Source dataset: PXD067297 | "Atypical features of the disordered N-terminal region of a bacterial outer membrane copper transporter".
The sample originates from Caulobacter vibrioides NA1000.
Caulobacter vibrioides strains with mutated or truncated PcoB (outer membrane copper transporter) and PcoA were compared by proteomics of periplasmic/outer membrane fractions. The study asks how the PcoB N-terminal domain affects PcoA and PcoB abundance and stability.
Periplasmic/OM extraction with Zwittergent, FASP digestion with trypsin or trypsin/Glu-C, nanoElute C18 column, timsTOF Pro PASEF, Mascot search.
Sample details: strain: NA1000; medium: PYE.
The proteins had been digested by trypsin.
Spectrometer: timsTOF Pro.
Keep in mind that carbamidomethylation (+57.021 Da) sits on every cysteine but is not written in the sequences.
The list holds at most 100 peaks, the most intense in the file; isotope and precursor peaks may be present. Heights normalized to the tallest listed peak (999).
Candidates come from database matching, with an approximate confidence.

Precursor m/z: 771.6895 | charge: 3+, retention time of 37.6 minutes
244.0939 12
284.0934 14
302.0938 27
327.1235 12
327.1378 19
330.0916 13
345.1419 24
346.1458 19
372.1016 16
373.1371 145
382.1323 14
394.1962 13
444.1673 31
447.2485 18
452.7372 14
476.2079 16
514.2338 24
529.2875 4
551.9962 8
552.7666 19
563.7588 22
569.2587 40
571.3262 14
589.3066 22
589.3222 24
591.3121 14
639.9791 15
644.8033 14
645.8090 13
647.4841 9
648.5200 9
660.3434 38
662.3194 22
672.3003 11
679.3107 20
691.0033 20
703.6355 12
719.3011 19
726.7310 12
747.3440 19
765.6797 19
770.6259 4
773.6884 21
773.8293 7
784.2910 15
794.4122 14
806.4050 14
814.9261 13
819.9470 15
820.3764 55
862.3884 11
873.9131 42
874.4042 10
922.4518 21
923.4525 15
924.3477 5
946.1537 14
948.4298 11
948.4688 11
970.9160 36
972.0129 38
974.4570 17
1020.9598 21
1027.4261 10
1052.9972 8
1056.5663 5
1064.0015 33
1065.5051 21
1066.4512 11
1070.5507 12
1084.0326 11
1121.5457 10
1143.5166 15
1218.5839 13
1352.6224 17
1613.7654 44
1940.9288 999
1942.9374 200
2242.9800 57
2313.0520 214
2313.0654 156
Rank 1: ADGEPVMFLHGGPGGACAPVMSR (90%)
Modified residues: only the fixed ones | Elemental formula: C98H153N29O30S3 | Explained intensity: 55% | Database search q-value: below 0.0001 | Protein: Proline iminopeptidase (CCNA_01567, A0A0H3C8E6) | Measured neutral mass: 2312.047 Da | Residues the ladder does not order: A1-D2, F8-G14, G15-A16, P19-R23
Marked peaks:
244.0939,b3
345.1419,a4
373.1371,b4
569.2587,b6
589.3066,y5
660.3434,y6
747.3440,b16++
765.6797,parent-H2O+++
820.3764,y7
874.4042,y8-NH3
922.4518,y18++
948.4298,y9
1064.0015,y21++
1613.7654,y16
1940.9288,y19
2313.0520,parent